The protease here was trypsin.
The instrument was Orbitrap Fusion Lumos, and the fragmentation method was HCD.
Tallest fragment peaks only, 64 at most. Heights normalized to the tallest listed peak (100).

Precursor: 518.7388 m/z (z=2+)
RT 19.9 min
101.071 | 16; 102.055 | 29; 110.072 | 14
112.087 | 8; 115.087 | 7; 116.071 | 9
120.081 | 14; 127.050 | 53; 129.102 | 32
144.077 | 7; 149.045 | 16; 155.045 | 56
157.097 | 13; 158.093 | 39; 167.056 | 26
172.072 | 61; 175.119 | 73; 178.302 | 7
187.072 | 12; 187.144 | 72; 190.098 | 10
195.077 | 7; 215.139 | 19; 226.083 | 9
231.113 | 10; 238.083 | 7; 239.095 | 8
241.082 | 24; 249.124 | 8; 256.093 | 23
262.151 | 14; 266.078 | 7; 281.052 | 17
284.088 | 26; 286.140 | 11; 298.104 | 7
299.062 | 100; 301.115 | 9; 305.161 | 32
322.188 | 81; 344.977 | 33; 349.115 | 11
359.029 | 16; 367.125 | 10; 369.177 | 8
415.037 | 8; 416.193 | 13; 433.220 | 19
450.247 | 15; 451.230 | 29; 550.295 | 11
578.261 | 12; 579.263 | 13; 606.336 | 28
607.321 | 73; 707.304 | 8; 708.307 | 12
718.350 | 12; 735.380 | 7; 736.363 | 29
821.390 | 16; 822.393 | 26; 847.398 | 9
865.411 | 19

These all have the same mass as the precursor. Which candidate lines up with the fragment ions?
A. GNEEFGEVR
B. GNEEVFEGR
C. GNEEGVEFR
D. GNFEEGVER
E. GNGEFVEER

Option C: GNEEGVEFR. Matched ions (b and y): 6 for A, 6 for B, 9 for C, 4 for D and 3 for E.

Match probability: 99%
Assignments:
y_2: 322.188
y_1: 175.119
y_5: 607.321
b_2: 172.072
b_2-NH3: 155.045
y_1-NH3: 158.093
y_2-NH3: 305.161
internal GV-CO: 129.102
y_3: 451.230
y_6: 736.363
Imm-E: 102.055
b_3-NH3: 284.088
y_7: 865.411
y_3-H2O: 433.220
Imm-F: 120.081
internal GV: 157.097
internal EG: 187.072
y_6-H2O: 718.350
internal EGV: 286.140
y_4: 550.295
y_7-H2O: 847.398
b_3: 301.115
Imm-R-NH3: 112.087
a_2: 144.077